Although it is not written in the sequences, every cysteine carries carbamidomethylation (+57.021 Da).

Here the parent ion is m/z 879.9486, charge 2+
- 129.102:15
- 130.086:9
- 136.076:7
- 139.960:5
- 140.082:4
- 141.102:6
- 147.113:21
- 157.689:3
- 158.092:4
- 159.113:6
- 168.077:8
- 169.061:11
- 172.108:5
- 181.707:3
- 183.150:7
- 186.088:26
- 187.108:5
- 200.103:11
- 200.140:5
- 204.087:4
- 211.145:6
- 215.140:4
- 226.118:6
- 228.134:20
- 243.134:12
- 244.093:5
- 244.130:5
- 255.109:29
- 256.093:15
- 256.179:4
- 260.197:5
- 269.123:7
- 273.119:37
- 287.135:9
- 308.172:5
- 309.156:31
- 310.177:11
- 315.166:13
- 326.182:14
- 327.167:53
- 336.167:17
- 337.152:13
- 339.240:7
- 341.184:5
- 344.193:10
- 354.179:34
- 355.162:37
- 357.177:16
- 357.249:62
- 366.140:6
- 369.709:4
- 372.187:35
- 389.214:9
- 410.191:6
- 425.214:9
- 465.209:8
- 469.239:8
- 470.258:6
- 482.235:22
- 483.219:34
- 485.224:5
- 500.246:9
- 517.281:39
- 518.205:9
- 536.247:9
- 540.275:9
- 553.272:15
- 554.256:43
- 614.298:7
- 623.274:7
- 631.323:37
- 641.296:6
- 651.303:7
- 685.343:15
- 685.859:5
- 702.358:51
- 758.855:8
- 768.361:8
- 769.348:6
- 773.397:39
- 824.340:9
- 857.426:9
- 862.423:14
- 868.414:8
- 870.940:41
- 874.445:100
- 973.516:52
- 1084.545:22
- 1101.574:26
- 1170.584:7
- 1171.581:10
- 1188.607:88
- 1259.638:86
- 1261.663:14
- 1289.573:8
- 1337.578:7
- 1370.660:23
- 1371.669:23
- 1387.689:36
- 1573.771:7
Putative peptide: QGSVQASQVTAANCPLK
Certainty: 0.99
Mods: only the fixed ones; Elemental formula: C72H123N23O26S; Theoretical neutral mass: 1757.8730 Da; Precursor error: +5.5 ppm; Matched intensity: 76%; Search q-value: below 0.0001; Measured neutral mass: 1757.883 Da; Order not fixed by the main ion series: Q1-G2
Interpreted peaks: 129.10 y1-18, 130.09 y1-17, 147.11 y1, 158.09 a2, 159.11 int. SV-28, 168.08 b2-18, 169.06 b2-17, 172.11 int. QA-28, 183.15 int. PL-28, 186.09 b2, 187.11 int. SV, 200.10 int. QA, 200.14 int. VQ-28, 211.15 int. PL, 226.12 int. GSV-18, 228.13 int. VQ, 244.13 int. GSV, 255.11 b3-18, 256.09 b3-17, 260.20 y2, 269.12 int. QAS-18, 273.12 b3, 287.14 int. QAS, 315.17 int. SVQ, 339.24 y3-18, 344.19 a4, 354.18 b4-18, 355.16 b4-17, 357.25 y3, 372.19 b4, 482.24 b5-18, 483.22 b5-17, 500.25 b5, 517.28 y4, 553.27 b6-18, 554.26 b6-17, 614.30 y5-17, 631.32 y5, 641.30 b7-17, 702.36 y6, 768.36 b8-18, 769.35 b8-17, 773.40 y7, 857.43 y8-17, 868.41 b9-17, 870.94 precursor-18(2+), 874.45 y8, 973.52 y9, 1084.55 y10-17, 1101.57 y10, 1170.58 y11-18, 1171.58 y11-17, 1188.61 y11, 1259.64 y12, 1370.66 y13-17, 1371.67 y13-17 13C, 1387.69 y13

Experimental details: enzyme=trypsin. Peptides were fragmented with HCD.